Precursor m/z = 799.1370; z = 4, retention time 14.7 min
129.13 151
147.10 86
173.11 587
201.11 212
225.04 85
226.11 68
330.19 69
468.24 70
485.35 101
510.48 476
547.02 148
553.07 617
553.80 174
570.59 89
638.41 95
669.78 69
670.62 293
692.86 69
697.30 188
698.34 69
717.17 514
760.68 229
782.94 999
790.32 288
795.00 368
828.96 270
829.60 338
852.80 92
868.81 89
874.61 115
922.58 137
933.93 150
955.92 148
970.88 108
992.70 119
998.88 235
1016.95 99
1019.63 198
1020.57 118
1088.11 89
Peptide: SLENETLNKEEDC(+31.99)HSPTSKPPKPDQPLK, probability 0.35 / other, probability 0.65
Precursor neutral mass: 3192.519 Da
What each peak is:
129.13 151 y1-H2O
147.10 86 y1
173.11 587 a2
201.11 212 b2
225.04 85 ?
226.11 68 ?
330.19 69 b3
468.24 70 y4-NH3
485.35 101 y4
510.48 476 y9++
547.02 148 ?
553.07 617 y15+++
553.80 174 ?
570.59 89 ?
638.41 95 ?
669.78 69 ?
670.62 293 ?
692.86 69 b12-H2O++
697.30 188 y6
698.34 69 y6 M+1
717.17 514 y13++
760.68 229 y14++
782.94 999 ?
790.32 288 ?
795.00 368 precursor-H2O++++
828.96 270 y15++ or b14-H2O++
829.60 338 ?
852.80 92 ?
868.81 89 ?
874.61 115 y23+++
922.58 137 y8
933.93 150 ?
955.92 148 ?
970.88 108 ?
992.70 119 ?
998.88 235 y26+++
1016.95 99 ?
1019.63 198 y9
1020.57 118 y9 M+1
1088.11 89 b19++

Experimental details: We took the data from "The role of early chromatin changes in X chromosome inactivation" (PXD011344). In terms of species, the sample is from Mus musculus. Sample details: strain: TX1072 female embryonic stem cell line or derived clone; material: embryonic stem cell nuclear extract; extract: anti-FLAG immunoprecipitation, on-bead digest. Digestion enzyme: trypsin. The instrument in this experiment was Orbitrap Fusion; ions were fragmented by HCD. Fragment masses are of low resolution, good to about 0.5 m/z.